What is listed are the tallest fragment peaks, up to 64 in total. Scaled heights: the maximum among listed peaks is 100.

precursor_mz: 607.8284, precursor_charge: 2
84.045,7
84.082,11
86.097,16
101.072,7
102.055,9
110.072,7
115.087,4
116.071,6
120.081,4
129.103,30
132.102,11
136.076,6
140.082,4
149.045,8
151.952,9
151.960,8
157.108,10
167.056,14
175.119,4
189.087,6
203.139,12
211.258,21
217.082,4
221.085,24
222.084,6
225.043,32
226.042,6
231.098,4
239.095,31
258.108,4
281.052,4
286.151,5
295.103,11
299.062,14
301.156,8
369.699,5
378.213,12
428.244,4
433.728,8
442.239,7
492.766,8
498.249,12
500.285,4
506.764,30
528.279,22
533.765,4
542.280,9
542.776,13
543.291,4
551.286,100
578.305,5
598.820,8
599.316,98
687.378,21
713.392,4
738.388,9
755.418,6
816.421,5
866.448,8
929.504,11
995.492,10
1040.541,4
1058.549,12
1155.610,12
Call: RELEARQEAL, probability 99%
Mods: none | Calculated mass: 1213.6415 Da | Explained intensity: 46% | Bond coverage: 9 of 9 | Observed mass: 1213.642 Da | Order taken from the database: none
Annotation: Imm-E-H2O 84.045, Imm-L/I 86.097, Imm-Q 101.072, Imm-E 102.055, y1+ 132.102, y2+ 203.139, int(QE) 258.108, b2+ 286.151, b6-NH3++ 369.699, b6++ 378.213, b7-NH3++ 433.728, b7++ 442.239, b8-NH3++ 498.249, a4+ 500.285, b8++ 506.764, b4+ 528.279, b9-NH3++ 533.765, b9++ 542.280, precursor-H2O++ 598.820, b5+ 599.316, y6+ 687.378, b6-NH3+ 738.388, b6+ 755.418, y7+ 816.421, b7-NH3+ 866.448, y8+ 929.504, b8-NH3+ 995.492, y9-H2O+ 1040.541, y9+ 1058.549

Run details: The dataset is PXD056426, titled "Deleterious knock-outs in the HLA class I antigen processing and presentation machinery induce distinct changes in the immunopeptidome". The sample comes from Homo sapiens. Sample details: strain: HAP1; material: cultured cells; extract: HLA class I immunopeptides (W6/32 immunoprecipitation). Proteolytic digestion was not part of the sample preparation. Run on Q Exactive HF, fragmented with HCD.